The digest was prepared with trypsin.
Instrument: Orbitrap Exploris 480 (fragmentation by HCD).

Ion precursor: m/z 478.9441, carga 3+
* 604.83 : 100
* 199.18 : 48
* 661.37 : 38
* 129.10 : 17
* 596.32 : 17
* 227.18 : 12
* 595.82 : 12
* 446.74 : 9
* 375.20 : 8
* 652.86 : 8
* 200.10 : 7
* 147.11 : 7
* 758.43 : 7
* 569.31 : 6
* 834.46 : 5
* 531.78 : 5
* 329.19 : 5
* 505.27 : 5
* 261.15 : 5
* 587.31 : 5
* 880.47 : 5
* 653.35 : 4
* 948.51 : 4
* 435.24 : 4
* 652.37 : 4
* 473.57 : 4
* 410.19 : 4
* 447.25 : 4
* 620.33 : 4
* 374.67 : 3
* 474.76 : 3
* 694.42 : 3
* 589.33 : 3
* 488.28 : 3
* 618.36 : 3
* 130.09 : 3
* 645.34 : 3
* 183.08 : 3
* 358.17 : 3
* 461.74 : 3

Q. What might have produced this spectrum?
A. IIATRPGHTINNK, 99%

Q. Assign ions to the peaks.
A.
m/z 147.11: y1+
m/z 261.15: y2+
m/z 375.20: y3+
m/z 488.28: y4+
m/z 589.33: y5+
m/z 880.47: y8+
m/z 569.31: y10++
m/z 604.83: y11++
m/z 661.37: y12++
m/z 227.18: b2+
m/z 129.10: y1-H2O+
m/z 130.09: y1-NH3+
m/z 358.17: y3-NH3+
m/z 595.82: y11-H2O++
m/z 596.32: y11-NH3++
m/z 652.37: y12-H2O++
m/z 652.86: y12-NH3++
m/z 199.18: a2+
m/z 329.19: internal ATR

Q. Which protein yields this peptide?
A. Bifunctional enzyme LpxC/FabZ (lpxC/fabZ, Q8A015, Bacteroides thetaiotaomicron), residues 280 to 292; number of other genes with the same peptide: 4.

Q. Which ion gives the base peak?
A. What appears at m/z 604.83 is y11++, namely the last 11 residues (ATRPGHTINNK), charge 2+.